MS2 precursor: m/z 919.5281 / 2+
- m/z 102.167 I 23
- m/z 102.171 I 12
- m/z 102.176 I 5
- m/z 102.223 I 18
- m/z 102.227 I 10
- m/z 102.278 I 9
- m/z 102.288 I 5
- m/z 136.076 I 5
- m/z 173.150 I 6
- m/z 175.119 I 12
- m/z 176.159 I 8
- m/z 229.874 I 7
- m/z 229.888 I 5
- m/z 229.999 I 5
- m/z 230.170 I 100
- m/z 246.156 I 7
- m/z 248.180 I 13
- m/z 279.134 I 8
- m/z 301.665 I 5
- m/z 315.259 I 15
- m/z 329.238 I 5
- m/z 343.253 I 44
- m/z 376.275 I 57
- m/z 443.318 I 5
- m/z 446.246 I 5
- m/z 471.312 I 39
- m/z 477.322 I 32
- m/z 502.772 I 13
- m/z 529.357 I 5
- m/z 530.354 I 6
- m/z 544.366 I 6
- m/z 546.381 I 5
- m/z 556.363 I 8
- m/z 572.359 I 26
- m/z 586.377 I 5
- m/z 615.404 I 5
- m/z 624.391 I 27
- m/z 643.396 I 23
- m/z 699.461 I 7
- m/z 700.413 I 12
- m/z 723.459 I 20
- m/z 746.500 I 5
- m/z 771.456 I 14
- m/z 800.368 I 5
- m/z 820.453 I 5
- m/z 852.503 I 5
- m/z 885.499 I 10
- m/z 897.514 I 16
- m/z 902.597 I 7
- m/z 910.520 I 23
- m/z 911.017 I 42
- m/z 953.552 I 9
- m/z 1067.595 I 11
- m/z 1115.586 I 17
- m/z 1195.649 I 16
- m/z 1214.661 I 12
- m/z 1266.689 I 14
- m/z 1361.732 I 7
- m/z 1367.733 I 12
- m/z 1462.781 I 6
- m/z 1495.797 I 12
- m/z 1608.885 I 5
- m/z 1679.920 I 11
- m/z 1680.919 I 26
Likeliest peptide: [TMT6plex]-LQTAGANTEVFTK[TMT6plex], probability 99%
Mods: a TMT 6/10/11-plex tag on the N-terminus and a TMT 6/10/11-plex tag on K13
Formula: C76[13C]8H138N18[15N]2O25
Calculated mass: 1837.0351 Da
Precursor error: +3.6 ppm
Share of listed intensity explained: 67%
Cleavages seen: 12 of 12
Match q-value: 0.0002
Order taken from the database: none
Assigned peaks: 376.275 [y1]; 477.322 [y2]; 624.391 [y3]; 723.459 [y4]; 852.503 [y5]; 953.552 [y6]; 1067.595 [y7]; 1195.649 [y9]; 1266.689 [y10]; 1367.733 [y11]; 1495.797 [y12]; 343.253 [b1]; 471.312 [b2]; 572.359 [b3]; 643.396 [b4]; 700.413 [b5]; 771.456 [b6]; 885.499 [b7]; 1115.586 [b9]; 1214.661 [b10]; 1361.732 [b11]; 1462.781 [b12]; 315.259 [a1]; 443.318 [a2]; 544.366 [a3]; 615.404 [a4]; 910.520 [prec-H2O++]; 911.017 [prec-NH3++]; 230.170 [intact tag]

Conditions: The sample analysed here came from Oceanidesulfovibrio marinus. Recorded for this sample: run type: fraction series; strain: CS1; material: cells. The peptides result from digestion with trypsin. MS2 spectra: HCD, acquired on Q Exactive Plus.